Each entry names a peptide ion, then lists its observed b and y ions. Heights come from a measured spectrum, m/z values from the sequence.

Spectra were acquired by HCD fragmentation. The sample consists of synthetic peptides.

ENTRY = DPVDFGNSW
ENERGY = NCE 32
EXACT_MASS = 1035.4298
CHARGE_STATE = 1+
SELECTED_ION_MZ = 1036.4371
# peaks
205.10	11% (y1);
213.09	26% (b2);
292.13	15% (y2);
312.16	69% (b3);
406.17	18% (y3);
427.18	100% (b4);
463.19	2% (y4);
574.25	37% (b5);
610.26	7% (y5);
631.27	25% (b6);
725.29	2% (y6);
745.32	10% (b7);
832.35	9% (b8);
921.41	2% (y8)
//

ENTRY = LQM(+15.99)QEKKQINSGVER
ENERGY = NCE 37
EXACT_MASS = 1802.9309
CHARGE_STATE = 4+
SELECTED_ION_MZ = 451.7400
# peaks
175.12	44% (y1);
202.12	2% (y3++);
242.15	18% (b2);
274.15	3% (y5++);
304.16	42% (y2);
331.17	1% (y6++);
389.19	2% (b3);
403.23	29% (y3);
451.74	4% (y8++);
451.74	4% (b7++);
460.25	73% (y4);
500.93	2% (b13+++);
515.77	10% (b8++);
515.79	10% (y9++);
521.60	3% (y13+++);
547.28	100% (y5);
564.29	4% (y14+++);
572.31	2% (b9++);
579.83	10% (y10++);
646.29	2% (b5);
661.33	67% (y6);
701.36	1% (b12++);
708.38	7% (y12++);
750.90	1% (b13++);
774.41	26% (y7);
781.90	2% (y13++);
902.47	16% (y8);
902.48	16% (b7);
1030.56	5% (y9);
1158.66	1% (y10)
//

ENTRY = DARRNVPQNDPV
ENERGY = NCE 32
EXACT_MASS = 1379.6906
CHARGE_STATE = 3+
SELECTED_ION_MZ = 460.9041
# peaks
118.09	3% (y1);
215.14	39% (y2);
307.16	4% (b5++);
356.70	16% (b6++);
405.22	3% (b7++);
469.25	24% (b8++);
526.27	44% (b9++);
583.79	100% (b10++);
632.31	7% (b11++)
//

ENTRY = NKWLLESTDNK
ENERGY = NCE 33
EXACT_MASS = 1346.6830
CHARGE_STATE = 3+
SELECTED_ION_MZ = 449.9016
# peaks
147.11	15% (y1);
239.12	2% (y4++);
243.15	26% (b2);
261.16	67% (y2);
282.63	1% (y5++);
376.18	28% (y3);
429.22	24% (b3);
477.23	27% (y4);
542.31	100% (b4);
564.26	71% (y5);
655.39	19% (b5);
693.30	44% (y6);
806.39	6% (y7);
919.47	1% (y8)
//

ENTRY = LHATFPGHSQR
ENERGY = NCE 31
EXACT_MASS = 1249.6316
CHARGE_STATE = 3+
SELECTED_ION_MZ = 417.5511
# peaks
175.12	25% (y1);
251.15	61% (b2);
264.14	39% (y4++);
292.65	5% (y5++);
303.18	6% (y2);
322.19	11% (b3);
341.17	100% (y6++);
390.21	46% (y3);
414.71	24% (y7++);
465.23	4% (y8++);
500.75	18% (y9++);
570.30	7% (b5);
584.29	27% (y5);
681.34	67% (y6);
828.41	10% (y7)
//

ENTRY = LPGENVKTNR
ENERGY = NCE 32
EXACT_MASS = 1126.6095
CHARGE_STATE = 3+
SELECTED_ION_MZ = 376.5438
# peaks
175.12	15% (y1);
195.61	1% (y3++);
211.14	2% (b2);
259.66	4% (y4++);
289.16	10% (y2);
309.19	4% (y5++);
366.21	17% (y6++);
390.21	65% (y3);
430.73	10% (y7++);
459.24	100% (y8++);
507.77	80% (y9++);
511.25	2% (b5);
518.30	73% (y4);
617.37	24% (y5);
731.42	30% (y6);
860.46	11% (y7);
917.48	34% (y8)
//

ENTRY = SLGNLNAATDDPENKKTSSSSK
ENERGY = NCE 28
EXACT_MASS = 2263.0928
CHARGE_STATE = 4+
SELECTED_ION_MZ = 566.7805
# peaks
147.11	6% (y1);
161.09	2% (y3++);
201.12	61% (b2);
258.14	8% (b3);
321.18	2% (y3);
372.19	8% (b4);
398.21	9% (y11+++);
436.55	5% (y12+++);
483.76	3% (y9++);
485.27	7% (b5);
495.24	4% (y5);
508.58	14% (y14+++);
532.26	13% (y15+++);
548.29	2% (y10++);
555.94	10% (y16+++);
593.95	11% (y17+++);
596.29	5% (y6);
596.81	65% (y11++);
599.31	11% (b6);
631.64	21% (y18+++);
654.33	29% (y12++);
669.66	8% (y19+++);
670.35	17% (b7);
677.66	15% (b20+++);
688.67	85% (y20+++);
711.84	36% (y13++);
724.38	4% (y7);
726.36	6% (y21+++);
762.36	100% (y14++);
797.88	70% (y15++);
833.40	41% (y16++);
834.91	6% (b16++);
890.42	42% (y17++);
946.96	10% (y18++);
1192.62	2% (y11)
//

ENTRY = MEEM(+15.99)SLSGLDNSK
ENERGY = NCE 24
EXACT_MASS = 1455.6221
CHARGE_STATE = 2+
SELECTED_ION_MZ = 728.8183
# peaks
147.11	3% (y1);
234.14	9% (y2);
261.09	42% (b2);
348.19	12% (y3);
390.13	27% (b3);
463.21	28% (y4);
534.26	5% (y10++);
537.17	20% (b4);
576.30	6% (y5);
598.78	39% (y11++);
624.20	10% (b5);
633.32	48% (y6);
663.30	8% (y12++);
720.35	100% (y7);
737.28	15% (b6);
824.32	8% (b7);
833.44	27% (y8);
881.34	1% (b8);
920.47	52% (y9);
994.42	5% (b9);
1067.50	28% (y10);
1109.45	3% (b10);
1196.55	33% (y11);
1223.49	2% (b11);
1310.52	2% (b12);
1325.59	7% (y12)
//

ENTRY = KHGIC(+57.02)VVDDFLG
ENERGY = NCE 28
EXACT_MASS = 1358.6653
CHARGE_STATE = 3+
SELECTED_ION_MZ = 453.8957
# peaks
189.12	16% (y2);
266.16	3% (b2);
348.19	4% (b6++);
397.72	8% (b7++);
436.27	4% (b4);
455.23	11% (b8++);
512.75	100% (b9++);
586.28	47% (b10++);
596.30	2% (b5);
642.82	1% (b11++);
695.37	6% (b6);
794.43	4% (b7);
909.46	2% (b8);
1024.49	30% (b9);
1171.56	2% (b10)
//

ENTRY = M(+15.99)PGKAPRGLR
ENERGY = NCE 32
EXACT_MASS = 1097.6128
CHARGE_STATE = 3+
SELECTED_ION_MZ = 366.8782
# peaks
175.12	23% (y1);
245.10	2% (b2);
299.69	21% (y5++);
335.21	47% (y6++);
345.22	16% (y3);
399.26	38% (y7++);
427.77	89% (y8++);
476.30	100% (y9++);
598.38	4% (y5);
669.42	2% (y6)
//

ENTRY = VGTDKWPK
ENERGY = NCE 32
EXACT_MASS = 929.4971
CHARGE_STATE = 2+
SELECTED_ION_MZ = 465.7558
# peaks
147.11	19% (y1);
157.10	30% (b2);
244.17	65% (y2);
258.14	5% (b3);
279.67	2% (y4++);
337.19	5% (y5++);
373.17	8% (b4);
387.71	40% (y6++);
392.70	1% (b7++);
416.22	100% (y7++);
430.24	34% (y3);
501.27	7% (b5);
558.34	29% (y4);
673.37	33% (y5);
687.35	23% (b6);
774.41	33% (y6);
784.40	5% (b7);
831.44	98% (y7)
//

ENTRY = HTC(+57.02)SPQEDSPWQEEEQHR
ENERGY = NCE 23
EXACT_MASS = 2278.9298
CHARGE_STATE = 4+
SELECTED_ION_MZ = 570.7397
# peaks
239.11	2% (b2);
243.59	2% (b4++);
292.12	2% (b5++);
356.15	17% (b6++);
399.14	2% (b3);
413.52	15% (y9+++);
414.19	2% (y6++);
420.67	11% (b7++);
442.53	3% (y10+++);
486.18	100% (b4);
521.70	3% (b9++);
583.23	3% (b5);
598.93	22% (y14+++);
619.78	48% (y9++);
663.30	29% (y10++);
711.29	17% (b6);
720.81	54% (y11++);
785.33	71% (y12++);
827.36	7% (y6);
840.33	2% (b7);
849.36	9% (y13++);
955.42	2% (y7)
//

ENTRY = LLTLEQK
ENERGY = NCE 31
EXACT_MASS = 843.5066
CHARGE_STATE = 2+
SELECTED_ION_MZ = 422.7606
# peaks
147.11	6% (y1);
227.18	23% (b2);
259.15	1% (y4++);
275.17	20% (y2);
309.68	2% (y5++);
328.22	3% (b3);
366.22	1% (y6++);
404.21	14% (y3);
517.30	14% (y4);
618.35	100% (y5);
698.41	1% (b6);
731.43	23% (y6)
//

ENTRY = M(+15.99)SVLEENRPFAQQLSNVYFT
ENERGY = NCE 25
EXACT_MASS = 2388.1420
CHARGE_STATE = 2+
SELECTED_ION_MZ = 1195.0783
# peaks
235.07	19% (b2);
267.13	15% (y2);
334.14	38% (b3);
430.20	10% (y3);
447.23	8% (b4);
576.27	8% (b5);
610.29	3% (b10++);
643.31	4% (y5);
709.84	5% (b12++);
773.87	26% (b13++);
819.36	5% (b7);
830.41	24% (b14++);
873.93	9% (b15++);
930.95	25% (b16++);
971.48	17% (y8);
971.97	24% (y16++);
975.46	36% (b8);
980.48	100% (b17++);
1062.01	10% (b18++);
1219.58	14% (b10);
1290.61	14% (b11);
1414.70	9% (y12);
1418.67	18% (b12);
1546.73	14% (b13);
1659.82	18% (b14);
1746.85	5% (b15);
1959.96	6% (b17)
//